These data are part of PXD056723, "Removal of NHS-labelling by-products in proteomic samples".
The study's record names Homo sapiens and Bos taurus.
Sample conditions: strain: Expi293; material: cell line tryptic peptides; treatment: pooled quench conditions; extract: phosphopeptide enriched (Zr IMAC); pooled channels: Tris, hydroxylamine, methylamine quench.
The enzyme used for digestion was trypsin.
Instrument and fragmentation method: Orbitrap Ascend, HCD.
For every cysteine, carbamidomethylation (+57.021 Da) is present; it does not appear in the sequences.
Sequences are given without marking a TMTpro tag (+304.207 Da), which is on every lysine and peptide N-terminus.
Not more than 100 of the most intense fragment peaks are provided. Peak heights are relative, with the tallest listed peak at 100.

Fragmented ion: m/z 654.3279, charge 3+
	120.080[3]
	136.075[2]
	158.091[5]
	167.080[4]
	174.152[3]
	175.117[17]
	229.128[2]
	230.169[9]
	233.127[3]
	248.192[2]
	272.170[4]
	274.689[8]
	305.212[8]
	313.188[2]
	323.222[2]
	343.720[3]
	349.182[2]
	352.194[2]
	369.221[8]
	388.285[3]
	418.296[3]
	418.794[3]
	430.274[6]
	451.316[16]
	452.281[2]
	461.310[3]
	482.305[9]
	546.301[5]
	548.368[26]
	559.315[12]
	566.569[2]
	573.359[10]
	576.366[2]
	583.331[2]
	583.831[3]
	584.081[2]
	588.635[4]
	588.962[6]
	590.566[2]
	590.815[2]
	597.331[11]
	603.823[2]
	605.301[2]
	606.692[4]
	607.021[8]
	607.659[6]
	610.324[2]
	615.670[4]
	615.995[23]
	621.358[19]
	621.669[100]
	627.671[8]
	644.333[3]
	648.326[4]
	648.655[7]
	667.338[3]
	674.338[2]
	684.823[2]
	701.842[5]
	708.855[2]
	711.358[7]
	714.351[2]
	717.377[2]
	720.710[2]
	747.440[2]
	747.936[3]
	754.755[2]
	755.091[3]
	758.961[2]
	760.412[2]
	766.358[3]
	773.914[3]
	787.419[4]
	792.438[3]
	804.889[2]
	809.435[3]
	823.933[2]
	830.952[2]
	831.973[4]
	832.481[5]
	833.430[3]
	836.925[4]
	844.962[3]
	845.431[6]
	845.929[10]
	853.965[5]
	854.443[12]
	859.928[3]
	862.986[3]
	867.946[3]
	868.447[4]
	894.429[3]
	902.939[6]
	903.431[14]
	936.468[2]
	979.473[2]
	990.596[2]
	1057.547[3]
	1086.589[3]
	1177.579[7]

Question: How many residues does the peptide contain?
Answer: It contains 14 residues.

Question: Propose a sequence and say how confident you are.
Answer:
1) RS[+79.9663]RPTSFADELAAR: 0.99

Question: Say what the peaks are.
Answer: y(1) 175.12, y(4) 430.27, y(5) 559.32, y(6) 674.34, y(9) 979.47, y(11) 1177.58, y(12)^2 667.34, b(1) 461.31, b(8)^2 644.33, b(9)^2 701.84, b(10)^2 766.36, y(1)-NH3 158.09, y(2)-NH3 229.13, b(3)-H3PO4^2 343.72, b(10)-H3PO4^2 717.38, b(11)-H3PO4^2 773.91, b(12)-H3PO4^2 809.44, b(13)-H3PO4^2 844.96, p-H3PO4^3 621.67, p-H2O^3 648.33, p-NH3^3 648.66, Imm-F 120.08, tag ion 305.21